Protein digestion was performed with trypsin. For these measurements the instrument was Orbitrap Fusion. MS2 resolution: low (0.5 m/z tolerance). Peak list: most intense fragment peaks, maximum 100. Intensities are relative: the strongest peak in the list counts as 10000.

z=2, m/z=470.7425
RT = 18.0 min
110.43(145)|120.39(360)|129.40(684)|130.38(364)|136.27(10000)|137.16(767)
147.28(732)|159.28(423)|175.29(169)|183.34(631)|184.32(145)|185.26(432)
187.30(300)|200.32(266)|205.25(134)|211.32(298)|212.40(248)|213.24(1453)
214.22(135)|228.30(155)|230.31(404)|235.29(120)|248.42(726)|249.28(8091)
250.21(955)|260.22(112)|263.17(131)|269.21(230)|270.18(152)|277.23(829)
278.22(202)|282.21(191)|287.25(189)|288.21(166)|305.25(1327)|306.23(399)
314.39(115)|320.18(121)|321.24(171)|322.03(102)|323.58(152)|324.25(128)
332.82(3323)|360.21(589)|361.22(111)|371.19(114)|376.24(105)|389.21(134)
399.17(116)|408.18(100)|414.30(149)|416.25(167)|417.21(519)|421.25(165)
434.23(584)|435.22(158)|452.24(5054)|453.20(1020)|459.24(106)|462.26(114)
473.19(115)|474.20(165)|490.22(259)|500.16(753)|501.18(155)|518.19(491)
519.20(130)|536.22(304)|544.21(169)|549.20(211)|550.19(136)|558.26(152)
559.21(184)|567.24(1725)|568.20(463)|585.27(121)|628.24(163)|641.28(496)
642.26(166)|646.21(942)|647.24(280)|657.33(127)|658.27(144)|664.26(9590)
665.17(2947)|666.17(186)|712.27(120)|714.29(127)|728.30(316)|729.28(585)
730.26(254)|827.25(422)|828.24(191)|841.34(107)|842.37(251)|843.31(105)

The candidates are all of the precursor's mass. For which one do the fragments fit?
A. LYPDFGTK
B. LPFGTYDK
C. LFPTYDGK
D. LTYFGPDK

Answer A: LYPDFGTK. Matched fragment ions of the b and y series: 10 for A, 6 for B, 4 for C and 5 for D.

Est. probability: 99%
Fragment assignments: 136.27 [imm Y]; 147.28 [y1]; 230.31 [y2-18]; 248.42 [y2]; 249.28 [a2]; 277.23 [b2]; 305.25 [y3]; 332.82 [y6(2+)]; 434.23 [y4-18]; 435.22 [y4-18 13C]; 452.24 [y4]; 453.20 [y4 13C]; 567.24 [y5]; 568.20 [y5 13C]; 664.26 [y6]; 665.17 [y6 13C]